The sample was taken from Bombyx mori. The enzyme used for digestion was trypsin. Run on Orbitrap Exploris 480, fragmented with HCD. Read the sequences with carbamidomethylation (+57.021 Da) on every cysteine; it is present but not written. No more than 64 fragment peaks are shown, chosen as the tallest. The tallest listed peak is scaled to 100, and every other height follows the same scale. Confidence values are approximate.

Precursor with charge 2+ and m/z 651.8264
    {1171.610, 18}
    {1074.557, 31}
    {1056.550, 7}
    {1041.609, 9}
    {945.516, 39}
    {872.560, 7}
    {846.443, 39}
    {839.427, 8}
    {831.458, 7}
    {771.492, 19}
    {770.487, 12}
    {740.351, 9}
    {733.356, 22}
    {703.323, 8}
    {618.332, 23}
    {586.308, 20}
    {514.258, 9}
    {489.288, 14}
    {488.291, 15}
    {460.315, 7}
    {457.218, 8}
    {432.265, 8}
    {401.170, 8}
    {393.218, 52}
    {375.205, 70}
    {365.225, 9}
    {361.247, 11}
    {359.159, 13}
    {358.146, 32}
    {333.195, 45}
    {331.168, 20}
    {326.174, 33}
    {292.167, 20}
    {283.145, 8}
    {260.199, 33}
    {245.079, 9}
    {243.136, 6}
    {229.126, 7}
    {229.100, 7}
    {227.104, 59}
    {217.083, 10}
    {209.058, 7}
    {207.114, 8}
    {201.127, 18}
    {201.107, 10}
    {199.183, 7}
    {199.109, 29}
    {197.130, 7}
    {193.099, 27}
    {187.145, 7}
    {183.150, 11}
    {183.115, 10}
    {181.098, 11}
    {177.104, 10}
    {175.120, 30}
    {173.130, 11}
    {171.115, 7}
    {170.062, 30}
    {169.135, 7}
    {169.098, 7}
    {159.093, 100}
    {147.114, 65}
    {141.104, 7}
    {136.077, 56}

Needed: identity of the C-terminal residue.
Lysine, K.

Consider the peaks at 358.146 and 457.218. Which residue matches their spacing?
Subtraction gives 99.072, which matches the residue mass of valine (V) (99.068).

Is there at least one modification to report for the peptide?
No modifications to list.

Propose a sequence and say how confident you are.
MPEVLDEGVWK
Assignment confidence: near certain

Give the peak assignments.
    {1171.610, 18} y10+
    {1074.557, 31} y9+
    {1056.550, 7} y9-H2O+
    {1041.609, 9} ?
    {945.516, 39} y8+
    {872.560, 7} ?
    {846.443, 39} y7+
    {839.427, 8} ?
    {831.458, 7} ?
    {771.492, 19} ?
    {770.487, 12} ?
    {740.351, 9} ?
    {733.356, 22} y6+
    {703.323, 8} ?
    {618.332, 23} y5+
    {586.308, 20} y10++
    {514.258, 9} ?
    {489.288, 14} y4+
    {488.291, 15} ?
    {460.315, 7} ?
    {457.218, 8} b4+
    {432.265, 8} y3+
    {401.170, 8} internal-DEGV
    {393.218, 52} ?
    {375.205, 70} ?
    {365.225, 9} ?
    {361.247, 11} ?
    {359.159, 13} ?
    {358.146, 32} b3+
    {333.195, 45} y2+
    {331.168, 20} ?
    {326.174, 33} internal-PEV
    {292.167, 20} ?
    {283.145, 8} ?
    {260.199, 33} ?
    {245.079, 9} ?
    {243.136, 6} ?
    {229.126, 7} ?
    {229.100, 7} b2+
    {227.104, 59} ?
    {217.083, 10} ?
    {209.058, 7} ?
    {207.114, 8} ?
    {201.127, 18} ?
    {201.107, 10} a2+
    {199.183, 7} ?
    {199.109, 29} ?
    {197.130, 7} ?
    {193.099, 27} ?
    {187.145, 7} ?
    {183.150, 11} ?
    {183.115, 10} ?
    {181.098, 11} ?
    {177.104, 10} ?
    {175.120, 30} ?
    {173.130, 11} ?
    {171.115, 7} ?
    {170.062, 30} ?
    {169.135, 7} ?
    {169.098, 7} ?
    {159.093, 100} Imm-W
    {147.114, 65} y1+
    {141.104, 7} ?
    {136.077, 56} ?

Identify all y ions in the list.
y1, y2, y3, y4, y5, y6, y7, y8, y9 and y10.

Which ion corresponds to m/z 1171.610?
m/z 1171.610 = y10+; the last 10 residues (PEVLDEGVWK), charge 1+.

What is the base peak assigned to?
Peak at m/z 159.093, assigned Imm-W: the immonium ion of tryptophan.

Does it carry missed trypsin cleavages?
No site was missed.